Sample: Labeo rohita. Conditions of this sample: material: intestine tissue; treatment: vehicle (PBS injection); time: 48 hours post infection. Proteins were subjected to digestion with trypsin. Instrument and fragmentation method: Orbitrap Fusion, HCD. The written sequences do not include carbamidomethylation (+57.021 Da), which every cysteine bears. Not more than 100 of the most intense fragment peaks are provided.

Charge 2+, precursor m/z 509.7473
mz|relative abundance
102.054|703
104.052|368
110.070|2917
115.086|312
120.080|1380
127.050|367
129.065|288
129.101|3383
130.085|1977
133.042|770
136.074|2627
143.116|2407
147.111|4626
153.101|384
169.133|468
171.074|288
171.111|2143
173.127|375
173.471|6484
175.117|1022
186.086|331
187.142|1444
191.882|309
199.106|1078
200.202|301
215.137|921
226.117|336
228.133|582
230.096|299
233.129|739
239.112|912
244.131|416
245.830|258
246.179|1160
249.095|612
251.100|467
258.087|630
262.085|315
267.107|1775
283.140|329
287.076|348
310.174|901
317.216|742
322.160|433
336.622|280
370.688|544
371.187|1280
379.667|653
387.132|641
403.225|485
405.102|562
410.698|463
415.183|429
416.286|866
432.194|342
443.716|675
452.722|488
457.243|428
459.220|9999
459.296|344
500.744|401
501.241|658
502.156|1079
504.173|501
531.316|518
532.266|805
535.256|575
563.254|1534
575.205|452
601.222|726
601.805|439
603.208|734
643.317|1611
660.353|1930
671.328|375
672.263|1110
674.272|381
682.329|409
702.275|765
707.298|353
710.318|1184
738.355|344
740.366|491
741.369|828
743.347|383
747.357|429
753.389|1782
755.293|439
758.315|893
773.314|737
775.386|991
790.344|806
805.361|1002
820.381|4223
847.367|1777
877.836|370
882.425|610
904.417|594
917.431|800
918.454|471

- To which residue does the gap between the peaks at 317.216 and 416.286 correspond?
  Difference 99.070, in line with valine (V) (residue mass 99.068).

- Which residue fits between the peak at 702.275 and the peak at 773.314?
  For a gap of 71.039, the match is alanine (A), with residue mass 71.037.

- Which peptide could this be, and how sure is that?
  TPCEDVAVK, near certain

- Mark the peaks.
  459.220	y8^2
147.111	y1
820.381	y7
129.101	y1-H2O
171.111	a2
130.085	y1-NH3
660.353	y6
643.317	y6-NH3
246.179	y2
672.263	int PCEDVA
502.156	int PCED
199.106	b2
416.286	y4
917.431	y8
133.042	C(cam) immonium
702.275	b6
317.216	y3
773.314	b7
603.208	b5
601.222	int PCEDV
102.054	E immonium
501.241	p-NH3^2
387.132	int PCE
405.102	int CED
531.316	y5
504.173	int CEDV
410.698	y7^2
755.293	b7-H2O
322.160	y6-NH3^2
415.183	int EDVA
500.744	p-H2O^2
Apparently also in the isolation window: HEGPAAFYK, 2+, precursor 510.25. Ions: b2 267.107, y2 310.174, y3 457.243, b6 563.254, b7 710.318, y7 753.389, y8 882.425